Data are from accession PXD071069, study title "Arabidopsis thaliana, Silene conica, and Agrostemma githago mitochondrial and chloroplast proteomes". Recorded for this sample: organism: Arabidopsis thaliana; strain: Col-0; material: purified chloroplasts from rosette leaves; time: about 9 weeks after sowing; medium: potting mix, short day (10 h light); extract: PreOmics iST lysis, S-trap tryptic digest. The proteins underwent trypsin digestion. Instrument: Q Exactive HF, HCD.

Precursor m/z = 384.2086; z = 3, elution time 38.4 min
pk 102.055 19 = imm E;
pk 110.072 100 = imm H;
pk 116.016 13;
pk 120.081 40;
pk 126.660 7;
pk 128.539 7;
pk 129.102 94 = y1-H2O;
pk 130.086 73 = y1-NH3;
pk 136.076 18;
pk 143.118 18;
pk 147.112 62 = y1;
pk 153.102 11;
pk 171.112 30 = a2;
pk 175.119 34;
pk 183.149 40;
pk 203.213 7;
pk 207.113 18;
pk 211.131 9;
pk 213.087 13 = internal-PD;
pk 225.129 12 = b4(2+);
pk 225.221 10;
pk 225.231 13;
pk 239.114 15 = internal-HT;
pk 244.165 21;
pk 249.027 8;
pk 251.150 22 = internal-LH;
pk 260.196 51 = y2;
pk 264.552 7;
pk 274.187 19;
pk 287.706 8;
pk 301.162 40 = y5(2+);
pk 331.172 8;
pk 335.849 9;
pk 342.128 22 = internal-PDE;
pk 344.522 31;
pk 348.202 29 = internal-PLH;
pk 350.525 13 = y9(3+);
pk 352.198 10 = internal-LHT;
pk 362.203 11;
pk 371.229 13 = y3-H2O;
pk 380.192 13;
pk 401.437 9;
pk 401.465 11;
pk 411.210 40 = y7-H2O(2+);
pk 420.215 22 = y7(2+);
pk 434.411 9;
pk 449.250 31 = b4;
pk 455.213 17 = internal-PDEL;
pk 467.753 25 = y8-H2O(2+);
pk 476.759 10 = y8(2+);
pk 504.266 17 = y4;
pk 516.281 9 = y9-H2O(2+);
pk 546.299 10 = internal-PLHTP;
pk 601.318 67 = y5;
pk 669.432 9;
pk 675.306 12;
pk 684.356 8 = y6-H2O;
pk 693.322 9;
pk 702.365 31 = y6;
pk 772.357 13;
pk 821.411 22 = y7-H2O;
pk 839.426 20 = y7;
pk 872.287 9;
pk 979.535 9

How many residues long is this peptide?
10 residues.

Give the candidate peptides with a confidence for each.
TPLHTPDELK
Estimated probability: 99%